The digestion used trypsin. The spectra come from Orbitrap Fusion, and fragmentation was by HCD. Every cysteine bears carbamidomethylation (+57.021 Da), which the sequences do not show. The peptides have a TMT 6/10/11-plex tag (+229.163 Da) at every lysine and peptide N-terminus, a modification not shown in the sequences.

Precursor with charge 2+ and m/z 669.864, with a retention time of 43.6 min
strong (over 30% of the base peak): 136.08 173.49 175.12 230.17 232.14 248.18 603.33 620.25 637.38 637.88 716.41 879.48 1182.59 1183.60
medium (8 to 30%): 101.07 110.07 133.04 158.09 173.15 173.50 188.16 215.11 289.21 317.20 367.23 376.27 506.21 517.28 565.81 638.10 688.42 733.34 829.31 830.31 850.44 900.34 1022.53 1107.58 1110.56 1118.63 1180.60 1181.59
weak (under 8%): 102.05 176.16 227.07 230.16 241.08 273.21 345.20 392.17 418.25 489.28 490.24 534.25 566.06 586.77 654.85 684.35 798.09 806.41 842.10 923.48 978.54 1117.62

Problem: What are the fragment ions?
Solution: 102.05 is immonium E, 136.08 is immonium Y, 158.09 is y1-NH3, 175.12 is y1, 215.11 is y2-NH3, 230.17 is whole tag, 232.14 is y2, 289.21 is a1, 317.20 is b1, 418.25 is b2, 603.33 is b4, 688.42 is a5, 716.41 is b5, 850.44 is y7, 879.48 is b6, 978.54 is b7, 1022.53 is y9, 1107.58 is b8

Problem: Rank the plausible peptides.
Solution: STANLYVEGR [very high]

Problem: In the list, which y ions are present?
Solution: y1, y2, y7 and y9.

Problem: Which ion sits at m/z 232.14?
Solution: m/z: 232.14 | Ion: y2 | Description: the last 2 residues (GR), charge 1+